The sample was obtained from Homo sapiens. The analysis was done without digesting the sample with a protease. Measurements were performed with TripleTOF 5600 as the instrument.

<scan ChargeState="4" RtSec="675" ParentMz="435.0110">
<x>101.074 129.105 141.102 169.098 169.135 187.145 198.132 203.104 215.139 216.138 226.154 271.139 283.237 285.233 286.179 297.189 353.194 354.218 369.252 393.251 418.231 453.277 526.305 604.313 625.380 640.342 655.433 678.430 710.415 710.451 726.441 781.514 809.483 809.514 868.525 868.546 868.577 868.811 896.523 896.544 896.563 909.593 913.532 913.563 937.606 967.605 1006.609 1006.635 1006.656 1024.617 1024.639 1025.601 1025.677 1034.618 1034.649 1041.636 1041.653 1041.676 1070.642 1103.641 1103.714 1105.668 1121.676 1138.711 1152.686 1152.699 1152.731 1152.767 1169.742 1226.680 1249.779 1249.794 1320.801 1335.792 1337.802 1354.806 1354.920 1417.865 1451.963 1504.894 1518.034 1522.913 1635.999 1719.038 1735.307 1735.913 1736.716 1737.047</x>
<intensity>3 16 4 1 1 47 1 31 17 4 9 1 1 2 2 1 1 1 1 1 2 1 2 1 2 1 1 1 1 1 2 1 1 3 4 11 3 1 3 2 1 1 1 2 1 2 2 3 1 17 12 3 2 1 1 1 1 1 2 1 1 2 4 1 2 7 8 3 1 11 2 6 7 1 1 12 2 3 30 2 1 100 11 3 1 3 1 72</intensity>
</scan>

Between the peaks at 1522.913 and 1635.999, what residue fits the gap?
A gap of 113.086 fits leucine or isoleucine (L/I), residue mass 113.084.

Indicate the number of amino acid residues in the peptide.
The peptide has 17 residues.

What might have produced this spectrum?
TLAPKGVNVRIAVSKPS
Confidence in the match: high, 99%

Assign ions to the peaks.
1522.913 (y15), 1737.047 (precursor), 187.145 (a2), 203.104 (y2), 215.139 (b2), 1354.806 (y13), 1635.999 (y16), 226.154 (int PK), 216.138 (int SK), 141.102 (int AP-CO), 1504.894 (y15-H2O), 1070.642 (y10), 1152.686 (y11-NH3), 286.179 (b3), 418.231 (y4), 726.441 (y14(2+)), 169.098 (int AP), 297.189 (int APK), 809.483 (y16-H2O(2+)), 354.218 (int APKG), 271.139 (int GVN), 1337.802 (y13-NH3)

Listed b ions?
b2 and b3.

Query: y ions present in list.
y2, y4, y10, y13, y14, y15 and y16.